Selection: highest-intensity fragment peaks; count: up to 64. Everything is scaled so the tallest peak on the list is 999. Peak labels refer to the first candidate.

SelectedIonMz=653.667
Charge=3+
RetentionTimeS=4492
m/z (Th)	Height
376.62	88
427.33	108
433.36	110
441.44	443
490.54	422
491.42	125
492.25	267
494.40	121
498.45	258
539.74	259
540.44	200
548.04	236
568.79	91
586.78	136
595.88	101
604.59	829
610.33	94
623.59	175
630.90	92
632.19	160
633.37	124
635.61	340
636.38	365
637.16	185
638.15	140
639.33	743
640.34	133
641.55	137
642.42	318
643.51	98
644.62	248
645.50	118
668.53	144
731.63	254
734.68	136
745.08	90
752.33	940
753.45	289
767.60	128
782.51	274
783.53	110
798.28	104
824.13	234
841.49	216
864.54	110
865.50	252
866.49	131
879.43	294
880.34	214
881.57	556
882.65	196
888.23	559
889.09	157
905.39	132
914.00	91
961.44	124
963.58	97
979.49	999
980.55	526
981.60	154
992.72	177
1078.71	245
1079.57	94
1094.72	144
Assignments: {"492.25": "y4", "639.33": "y5", "752.33": "y6", "865.50": "y7", "979.49": "y8", "539.74": "y9++", "731.63": "y13++", "824.13": "y15++", "888.23": "y16++", "427.33": "b4", "498.45": "b5", "668.53": "b7", "782.51": "b8", "881.57": "b9", "441.44": "b9++", "1094.72": "b11", "548.04": "b11++", "604.59": "b12++", "734.68": "b14++", "490.54": "y8++ or b10++", "640.34": "y5 isotope", "753.45": "y6 isotope", "783.53": "b8 isotope", "866.49": "y7 isotope", "882.65": "b9 isotope", "980.55": "y8 isotope"}
What it could be:
1) AIQNAGINVVNLLM(+15.99)DDDK | very high, 99%
Calculated monoisotopic mass: 1957.9779 Da; Matched intensity: 61%; Bond coverage: 12 of 17; Protein's organism: Clostridioides difficile; Stretches of unproven order: A1-I2, G6-I7, D15-K18

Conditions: organism=Clostridioides difficile 050-P50-2011. Sample conditions: material: cells (cytoplasmic proteome); genotype: wild type; treatment: high iron; dose: 15 µM iron; time: exponential growth phase; medium: Clostridium difficile minimal medium (CDMM). For digestion, trypsin was used. MS/MS on LTQ Orbitrap Elite, fragmentation by CID. Low-resolution MS/MS; allow 0.5 m/z on fragment masses.